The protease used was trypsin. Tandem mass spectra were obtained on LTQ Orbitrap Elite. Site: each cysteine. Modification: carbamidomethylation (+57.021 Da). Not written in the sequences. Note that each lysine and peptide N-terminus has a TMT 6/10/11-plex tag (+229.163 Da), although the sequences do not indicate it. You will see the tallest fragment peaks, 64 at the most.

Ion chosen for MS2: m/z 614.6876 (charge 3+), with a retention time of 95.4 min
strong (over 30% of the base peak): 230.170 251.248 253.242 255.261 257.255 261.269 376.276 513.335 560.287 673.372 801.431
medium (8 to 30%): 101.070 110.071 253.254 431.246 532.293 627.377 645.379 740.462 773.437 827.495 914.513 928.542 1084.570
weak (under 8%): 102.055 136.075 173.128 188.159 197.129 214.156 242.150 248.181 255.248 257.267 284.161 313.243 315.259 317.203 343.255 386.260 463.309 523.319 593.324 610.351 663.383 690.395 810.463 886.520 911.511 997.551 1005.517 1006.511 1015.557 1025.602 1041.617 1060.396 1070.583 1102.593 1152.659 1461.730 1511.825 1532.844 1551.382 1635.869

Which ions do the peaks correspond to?
y1 = 376.276, y2 = 513.335, y3 = 627.377, y4 = 740.462, y5 = 827.495, y6 = 928.542, y7 = 1041.617, b1 = 317.203, b2 = 431.246, b3 = 560.287, b4 = 673.372, b5 = 801.431, b6 = 914.513, b7 = 1015.557, b8 = 1102.593, y3-NH3 = 610.351, y5-NH3 = 810.463, y6-NH3 = 911.511, y8-NH3 = 1152.659, b7-H2O = 997.551, a3 = 532.293, a4 = 645.379, a5 = 773.437, a6 = 886.520, internal-LQ-CO = 214.156, internal-LQ = 242.150, imm. Q = 101.070, imm. E = 102.055, imm. H = 110.071, tag ion = 230.170

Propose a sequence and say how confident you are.
SNELQLTSLNHK, probability 0.99